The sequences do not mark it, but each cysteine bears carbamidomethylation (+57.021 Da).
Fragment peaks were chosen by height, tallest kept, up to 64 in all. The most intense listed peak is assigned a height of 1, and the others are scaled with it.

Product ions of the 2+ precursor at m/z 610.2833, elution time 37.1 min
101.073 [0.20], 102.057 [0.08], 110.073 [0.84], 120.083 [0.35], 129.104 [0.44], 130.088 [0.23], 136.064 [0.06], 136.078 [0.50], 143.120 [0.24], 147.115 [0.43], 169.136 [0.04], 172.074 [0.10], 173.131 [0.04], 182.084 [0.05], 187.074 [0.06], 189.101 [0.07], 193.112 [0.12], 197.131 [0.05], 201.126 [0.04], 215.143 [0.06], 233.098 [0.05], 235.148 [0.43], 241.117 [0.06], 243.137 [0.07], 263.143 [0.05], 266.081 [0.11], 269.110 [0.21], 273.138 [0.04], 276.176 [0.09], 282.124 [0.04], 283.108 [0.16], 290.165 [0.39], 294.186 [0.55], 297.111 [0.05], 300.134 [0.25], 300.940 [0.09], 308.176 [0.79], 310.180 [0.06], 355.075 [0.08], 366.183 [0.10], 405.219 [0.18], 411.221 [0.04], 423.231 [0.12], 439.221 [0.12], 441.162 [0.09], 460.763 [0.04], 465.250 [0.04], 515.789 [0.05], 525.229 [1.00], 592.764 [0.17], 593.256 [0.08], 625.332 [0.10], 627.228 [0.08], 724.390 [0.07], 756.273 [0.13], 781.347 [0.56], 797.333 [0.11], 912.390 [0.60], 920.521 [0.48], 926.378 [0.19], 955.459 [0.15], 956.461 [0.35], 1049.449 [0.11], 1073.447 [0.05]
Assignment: GIHMGDADEFK
Match probability: 99%
Mods: none
Chemical formula: C52H78N14O18S
Mass error: +14.8 ppm
Explained intensity: 64%
Backbone bonds with an ion: 6 of 10
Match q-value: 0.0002
Protein match: Ribonuclease R (rnr, A0A1D2JW07)
Precursor neutral mass: 1218.552 Da
Order not fixed by the main ion series: G1-I2, G5-D8
Ions assigned:
147.115,y1
294.186,y2
423.231,y3
781.347,y7
912.390,y8
1049.449,y9
525.229,y9^2+
308.176,b3
439.221,b4
797.333,b8
926.378,b9
1073.447,b10
129.104,y1-H2O
130.088,y1-NH3
276.176,y2-H2O
405.219,y3-H2O
290.165,b3-H2O
593.256,b6-H2O
143.120,a2
411.221,a4
187.074,internal DA
241.117,internal HM-CO
269.110,internal HM
441.162,internal HMGD
102.057,immonium E
110.073,immonium H
120.083,immonium F

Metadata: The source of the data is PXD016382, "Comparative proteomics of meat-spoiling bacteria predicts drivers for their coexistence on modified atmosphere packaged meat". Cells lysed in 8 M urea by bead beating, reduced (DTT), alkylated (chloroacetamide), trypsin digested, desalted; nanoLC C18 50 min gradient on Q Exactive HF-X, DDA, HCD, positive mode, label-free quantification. Sample details: material: bacterial cells; medium: meat simulation medium; time: exponential growth phase. The proteins had been digested by trypsin. Measured on Q Exactive HF-X (HCD).